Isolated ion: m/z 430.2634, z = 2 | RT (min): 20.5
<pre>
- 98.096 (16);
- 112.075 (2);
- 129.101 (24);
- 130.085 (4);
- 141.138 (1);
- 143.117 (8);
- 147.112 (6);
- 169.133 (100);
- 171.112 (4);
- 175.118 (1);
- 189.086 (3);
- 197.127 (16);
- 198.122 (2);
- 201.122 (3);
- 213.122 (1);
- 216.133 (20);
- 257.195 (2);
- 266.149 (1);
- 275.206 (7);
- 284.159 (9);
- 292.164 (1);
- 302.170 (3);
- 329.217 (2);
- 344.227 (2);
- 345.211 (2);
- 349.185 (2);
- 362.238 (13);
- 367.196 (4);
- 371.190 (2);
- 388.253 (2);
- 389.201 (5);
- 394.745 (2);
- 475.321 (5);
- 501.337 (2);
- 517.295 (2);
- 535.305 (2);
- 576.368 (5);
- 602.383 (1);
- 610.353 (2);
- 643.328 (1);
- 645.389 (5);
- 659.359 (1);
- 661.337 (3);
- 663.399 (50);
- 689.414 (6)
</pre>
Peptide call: (+26.02)-AVSTISKK, 60%
Observed mass: 858.512 Da
Fragment annotation: 129.101 is y1-H2O, 130.085 is y1-NH3, 147.112 is y1, 169.133 is a2, 189.086 is int ST, 197.127 is b2, 198.122 is int SK-H2O, 201.122 is int IS, 216.133 is int SK, 257.195 is y2-H2O, 266.149 is b3-H2O, 275.206 is y2, 284.159 is b3, 302.170 is int STI, 329.217 is int ISK, 344.227 is y3-H2O, 345.211 is y3-NH3, 362.238 is y3, 367.196 is b4-H2O, 389.201 is int STIS, 475.321 is y4, 576.368 is y5, 645.389 is y6-H2O, 663.399 is y6

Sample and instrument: The sample is from Flavobacterium johnsoniae UW101. The sample: strain: UW101; material: soluble fraction; extract: SDS-PAGE gel bands, trypsin digest. Proteins were cut into peptides with trypsin. The instrument in this experiment was Orbitrap Fusion Lumos.